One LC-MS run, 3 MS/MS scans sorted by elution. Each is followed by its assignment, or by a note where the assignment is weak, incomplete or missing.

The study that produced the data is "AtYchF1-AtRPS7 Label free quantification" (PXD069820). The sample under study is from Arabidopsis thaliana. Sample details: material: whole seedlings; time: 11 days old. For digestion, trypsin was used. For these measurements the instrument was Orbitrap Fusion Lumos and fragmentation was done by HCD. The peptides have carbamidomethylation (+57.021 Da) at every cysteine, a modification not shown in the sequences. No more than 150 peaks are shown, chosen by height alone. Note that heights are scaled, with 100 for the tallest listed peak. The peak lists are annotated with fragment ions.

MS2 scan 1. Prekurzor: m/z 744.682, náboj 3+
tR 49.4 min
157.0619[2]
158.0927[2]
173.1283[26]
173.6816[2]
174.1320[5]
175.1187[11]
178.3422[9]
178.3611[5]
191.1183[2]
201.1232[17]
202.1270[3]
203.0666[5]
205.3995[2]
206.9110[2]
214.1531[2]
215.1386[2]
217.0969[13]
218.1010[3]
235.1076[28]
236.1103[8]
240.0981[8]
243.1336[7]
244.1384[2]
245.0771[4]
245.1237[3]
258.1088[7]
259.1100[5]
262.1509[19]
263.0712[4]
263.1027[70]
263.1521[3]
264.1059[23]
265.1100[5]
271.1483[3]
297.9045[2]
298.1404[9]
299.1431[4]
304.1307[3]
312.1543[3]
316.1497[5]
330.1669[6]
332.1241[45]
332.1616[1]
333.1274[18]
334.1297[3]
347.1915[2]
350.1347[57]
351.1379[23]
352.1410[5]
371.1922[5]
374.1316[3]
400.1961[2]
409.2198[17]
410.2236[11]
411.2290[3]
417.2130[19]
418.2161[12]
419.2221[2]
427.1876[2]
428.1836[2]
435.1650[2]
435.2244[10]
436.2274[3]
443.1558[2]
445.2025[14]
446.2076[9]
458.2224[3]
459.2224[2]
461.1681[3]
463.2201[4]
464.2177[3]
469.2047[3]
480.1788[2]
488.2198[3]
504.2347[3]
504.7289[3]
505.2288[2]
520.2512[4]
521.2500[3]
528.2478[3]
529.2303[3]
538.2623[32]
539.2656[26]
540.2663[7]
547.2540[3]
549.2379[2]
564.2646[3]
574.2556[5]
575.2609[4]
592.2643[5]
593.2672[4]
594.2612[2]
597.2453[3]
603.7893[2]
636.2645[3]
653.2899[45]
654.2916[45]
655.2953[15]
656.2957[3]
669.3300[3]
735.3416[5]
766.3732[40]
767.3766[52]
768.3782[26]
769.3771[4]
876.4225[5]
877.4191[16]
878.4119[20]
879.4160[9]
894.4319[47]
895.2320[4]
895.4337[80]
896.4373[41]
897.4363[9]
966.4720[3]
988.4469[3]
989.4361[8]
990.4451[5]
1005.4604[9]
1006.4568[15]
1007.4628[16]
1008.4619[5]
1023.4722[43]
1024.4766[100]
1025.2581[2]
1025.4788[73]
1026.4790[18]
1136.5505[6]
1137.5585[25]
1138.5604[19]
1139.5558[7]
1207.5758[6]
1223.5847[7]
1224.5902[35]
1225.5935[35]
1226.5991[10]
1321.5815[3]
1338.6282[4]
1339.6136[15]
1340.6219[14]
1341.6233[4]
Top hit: no confident match
Several fragments fit a peptide of similar m/z: FDSLEQLDEFSR, 2+, precursor 743.35. Ions: 175.1187 [y1], 262.1509 [y2], 263.1027 [b2], 350.1347 [b3], 409.2198 [y3], 463.2201 [b4], 538.2623 [y4], 592.2643 [b5], 653.2899 [y5], 766.3732 [y6], 894.4319 [y7], 1023.4722 [y8], 1136.5505 [y9], 1223.5847 [y10]

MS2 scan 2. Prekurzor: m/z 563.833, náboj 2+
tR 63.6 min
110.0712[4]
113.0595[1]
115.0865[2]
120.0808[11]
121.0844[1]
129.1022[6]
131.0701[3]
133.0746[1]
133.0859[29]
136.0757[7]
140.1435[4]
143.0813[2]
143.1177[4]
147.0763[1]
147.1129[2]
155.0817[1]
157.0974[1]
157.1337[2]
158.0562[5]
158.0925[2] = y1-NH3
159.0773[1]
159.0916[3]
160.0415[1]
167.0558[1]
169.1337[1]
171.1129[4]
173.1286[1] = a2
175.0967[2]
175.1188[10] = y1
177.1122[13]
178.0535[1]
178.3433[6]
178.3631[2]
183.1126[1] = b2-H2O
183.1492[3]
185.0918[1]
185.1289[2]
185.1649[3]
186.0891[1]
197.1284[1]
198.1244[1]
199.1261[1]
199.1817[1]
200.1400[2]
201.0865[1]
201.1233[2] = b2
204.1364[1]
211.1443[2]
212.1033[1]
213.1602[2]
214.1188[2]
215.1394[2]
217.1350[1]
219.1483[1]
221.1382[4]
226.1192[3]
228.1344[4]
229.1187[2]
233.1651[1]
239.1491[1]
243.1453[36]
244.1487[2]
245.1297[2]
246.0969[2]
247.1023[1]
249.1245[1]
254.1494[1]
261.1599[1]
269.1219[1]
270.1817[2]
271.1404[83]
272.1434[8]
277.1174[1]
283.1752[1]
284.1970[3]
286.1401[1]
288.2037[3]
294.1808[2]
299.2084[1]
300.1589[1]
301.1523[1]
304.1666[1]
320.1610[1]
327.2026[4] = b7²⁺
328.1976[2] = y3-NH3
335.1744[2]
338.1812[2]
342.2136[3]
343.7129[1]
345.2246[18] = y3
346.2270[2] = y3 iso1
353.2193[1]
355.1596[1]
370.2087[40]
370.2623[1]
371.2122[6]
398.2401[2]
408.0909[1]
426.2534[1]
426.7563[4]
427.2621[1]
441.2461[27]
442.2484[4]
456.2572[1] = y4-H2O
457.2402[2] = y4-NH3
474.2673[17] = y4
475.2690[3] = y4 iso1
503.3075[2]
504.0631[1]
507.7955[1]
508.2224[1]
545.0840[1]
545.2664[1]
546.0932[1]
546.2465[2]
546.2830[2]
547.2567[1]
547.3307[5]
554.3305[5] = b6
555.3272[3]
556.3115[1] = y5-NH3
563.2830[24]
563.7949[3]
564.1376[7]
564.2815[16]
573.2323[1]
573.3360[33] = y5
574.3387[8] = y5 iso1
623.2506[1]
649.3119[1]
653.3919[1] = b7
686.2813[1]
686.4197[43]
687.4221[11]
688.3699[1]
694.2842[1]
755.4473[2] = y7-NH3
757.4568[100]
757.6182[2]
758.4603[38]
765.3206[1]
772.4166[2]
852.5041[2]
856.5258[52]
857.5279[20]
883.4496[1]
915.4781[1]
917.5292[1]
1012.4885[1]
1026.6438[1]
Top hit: LSGPKAVEVAR
Probability: 55%

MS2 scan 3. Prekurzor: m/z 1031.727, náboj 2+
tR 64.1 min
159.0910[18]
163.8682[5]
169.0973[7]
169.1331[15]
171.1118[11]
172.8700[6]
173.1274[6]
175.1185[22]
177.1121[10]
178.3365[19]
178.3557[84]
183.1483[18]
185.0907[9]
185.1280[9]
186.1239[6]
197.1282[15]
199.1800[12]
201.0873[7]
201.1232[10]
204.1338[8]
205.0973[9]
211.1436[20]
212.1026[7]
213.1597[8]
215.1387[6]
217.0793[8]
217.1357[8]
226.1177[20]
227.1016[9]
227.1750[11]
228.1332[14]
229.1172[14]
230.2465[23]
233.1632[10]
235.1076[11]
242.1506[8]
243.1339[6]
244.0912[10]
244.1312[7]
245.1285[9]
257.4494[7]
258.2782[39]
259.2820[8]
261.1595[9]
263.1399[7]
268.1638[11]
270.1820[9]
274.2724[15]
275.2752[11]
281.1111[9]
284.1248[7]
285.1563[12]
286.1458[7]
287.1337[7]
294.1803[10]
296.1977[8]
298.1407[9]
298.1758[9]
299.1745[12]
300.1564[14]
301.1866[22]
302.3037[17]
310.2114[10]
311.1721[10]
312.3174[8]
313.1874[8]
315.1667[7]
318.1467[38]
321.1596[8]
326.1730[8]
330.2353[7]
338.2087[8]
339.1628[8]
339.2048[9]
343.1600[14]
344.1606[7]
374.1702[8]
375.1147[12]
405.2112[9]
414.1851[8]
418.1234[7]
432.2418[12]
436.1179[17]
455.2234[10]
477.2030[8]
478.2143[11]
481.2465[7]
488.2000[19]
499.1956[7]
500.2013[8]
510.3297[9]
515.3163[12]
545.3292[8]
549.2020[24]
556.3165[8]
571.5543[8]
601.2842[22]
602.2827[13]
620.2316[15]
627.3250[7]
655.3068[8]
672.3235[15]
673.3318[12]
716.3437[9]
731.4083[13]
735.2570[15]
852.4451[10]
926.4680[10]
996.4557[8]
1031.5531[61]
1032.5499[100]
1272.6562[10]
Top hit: no confident match